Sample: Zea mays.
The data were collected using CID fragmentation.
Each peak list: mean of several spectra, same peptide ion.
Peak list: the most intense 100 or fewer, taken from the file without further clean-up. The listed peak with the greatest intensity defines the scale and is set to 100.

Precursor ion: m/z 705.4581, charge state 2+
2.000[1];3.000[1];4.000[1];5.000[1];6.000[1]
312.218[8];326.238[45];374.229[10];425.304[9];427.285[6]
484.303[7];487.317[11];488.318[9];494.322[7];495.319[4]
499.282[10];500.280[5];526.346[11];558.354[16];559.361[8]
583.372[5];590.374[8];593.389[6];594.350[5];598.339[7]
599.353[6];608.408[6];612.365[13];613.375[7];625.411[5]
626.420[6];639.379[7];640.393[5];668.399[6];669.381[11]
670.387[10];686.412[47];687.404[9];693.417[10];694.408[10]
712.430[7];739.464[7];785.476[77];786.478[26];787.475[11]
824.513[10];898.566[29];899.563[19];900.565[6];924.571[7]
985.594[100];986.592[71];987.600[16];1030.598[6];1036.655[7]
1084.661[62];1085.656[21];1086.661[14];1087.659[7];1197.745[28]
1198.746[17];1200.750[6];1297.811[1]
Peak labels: y3 +VQK at 374.229, y4 +L at 487.317, y5 +A at 558.354, y6 +Q at 686.412, y7 +V at 785.476, y8 +I at 898.566, y9 +S at 985.594, y10 +V at 1084.661, y11 +L at 1197.745, b3 +LVL at 326.238, b4 +V at 425.304, b6 +SI at 625.411, b10 at 1036.655, y6-NH3 at 669.381, y9-H2O++ at 484.303, y11-H2O++ at 590.374, y12-NH3++ at 640.393, b5-H2O at 494.322, b5-H2O M+1 at 495.319, y5 M+1 at 559.361, y6-NH3 M+1 at 670.387, y6 M+1 at 687.404, y7 M+1 at 786.478, y7 M+2 at 787.475, y8 M+1 at 899.563, y8 M+2 at 900.565, y9 M+1 at 986.592, y9 M+2 at 987.600, y10 M+1 at 1085.656, y10 M+2 at 1086.661, y10 M+3 at 1087.659, y11 M+1 at 1198.746
Peptide: LVLVSIVQALVQK (confidence 99%)
Modifications: none | Molecular formula: C66H120N16O17 | Calculated monoisotopic mass: 1408.9017 Da | Matched intensity: 79% | Bonds covered: 9 of 12 | Stretches of unproven order: L1-V2, V11-K13